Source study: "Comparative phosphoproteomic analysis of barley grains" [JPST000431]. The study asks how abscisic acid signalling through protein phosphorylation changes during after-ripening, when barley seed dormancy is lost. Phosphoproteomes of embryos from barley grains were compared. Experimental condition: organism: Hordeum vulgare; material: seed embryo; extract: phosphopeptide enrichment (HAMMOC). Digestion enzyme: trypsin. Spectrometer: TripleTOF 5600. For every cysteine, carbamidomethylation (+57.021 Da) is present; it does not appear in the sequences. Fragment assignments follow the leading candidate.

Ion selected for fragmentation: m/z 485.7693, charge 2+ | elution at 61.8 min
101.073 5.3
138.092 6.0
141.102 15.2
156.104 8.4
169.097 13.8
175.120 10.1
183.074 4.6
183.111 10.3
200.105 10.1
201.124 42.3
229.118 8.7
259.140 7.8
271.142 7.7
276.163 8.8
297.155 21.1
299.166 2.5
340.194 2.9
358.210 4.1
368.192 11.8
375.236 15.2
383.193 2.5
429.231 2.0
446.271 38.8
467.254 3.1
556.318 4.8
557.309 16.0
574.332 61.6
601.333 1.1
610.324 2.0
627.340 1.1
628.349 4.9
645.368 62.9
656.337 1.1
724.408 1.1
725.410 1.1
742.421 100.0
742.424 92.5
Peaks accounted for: y(1) 175.120, y(2) 276.163, y(3) 375.236, y(4) 446.271, y(5) 574.332, y(6) 645.368, y(7) 742.421, b(2) 229.118, y(2)-NH3 259.140, y(3)-NH3 358.210, y(5)-H2O 556.318, y(5)-NH3 557.309, y(6)-NH3 628.349, y(7)-H2O 724.408, a(2) 201.124, int PA-CO 141.102, int PA 169.097, int AQ 200.105, int AQA 271.142, int PAQ 297.155, int PAQA 368.192
Rank 1: EVPAQAVTR [99%]
Modified residues: none; Calculated monoisotopic mass: 969.5243 Da; Explained intensity: 76%; Bonds covered: 7 of 8; Stretches of unproven order: E1-V2